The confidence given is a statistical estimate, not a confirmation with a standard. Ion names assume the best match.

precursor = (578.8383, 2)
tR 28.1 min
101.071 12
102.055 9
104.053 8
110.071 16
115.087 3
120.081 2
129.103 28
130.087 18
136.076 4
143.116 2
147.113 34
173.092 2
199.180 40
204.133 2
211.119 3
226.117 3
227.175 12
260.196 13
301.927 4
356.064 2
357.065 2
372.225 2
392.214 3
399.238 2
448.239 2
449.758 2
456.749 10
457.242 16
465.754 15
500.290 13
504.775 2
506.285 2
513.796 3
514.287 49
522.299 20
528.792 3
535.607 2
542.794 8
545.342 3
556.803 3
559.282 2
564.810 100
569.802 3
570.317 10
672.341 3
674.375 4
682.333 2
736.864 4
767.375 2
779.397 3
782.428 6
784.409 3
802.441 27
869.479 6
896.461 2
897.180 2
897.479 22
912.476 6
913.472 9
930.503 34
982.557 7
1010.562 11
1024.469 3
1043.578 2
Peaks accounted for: 147.113 (y1 +K) | 260.196 (y2 +I) | 545.342 (y4 +RE) | 802.441 (y6 +QE) | 930.503 (y7 +Q) | 465.754 (y7^2+) | 1043.578 (y8 +L) | 522.299 (y8^2+) | 227.175 (b2 +LL) | 897.479 (b7) | 1010.562 (b8 +I) | 129.103 (y1-H2O) | 130.087 (y1-NH3) | 913.472 (y7-NH3) | 456.749 (y7-H2O^2+) | 457.242 (y7-NH3^2+) | 199.180 (a2) | 869.479 (a7) | 399.238 (int REI) | 101.071 (imm. Q) | 102.055 (imm. E)
Proposed peptide: LLQQEREIK
Assignment confidence: near certain
PTMs: none
Molecular formula: C50H89N15O16
Mass error: +0.8 ppm
Backbone bonds with an ion: 6 of 8
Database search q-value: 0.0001
Protein's organism: Mus musculus
Order not fixed by the main ion series: Q4-E5, R6-E7

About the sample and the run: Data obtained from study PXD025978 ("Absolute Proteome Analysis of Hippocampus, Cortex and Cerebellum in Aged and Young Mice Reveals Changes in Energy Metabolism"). Material from Mus musculus was analysed. Experimental condition: strain: C57BL/10J; extract: SDS lysate, MED FASP LysC and trypsin digest. Digestion: trypsin. Instrument: Q Exactive HF; fragmentation: HCD.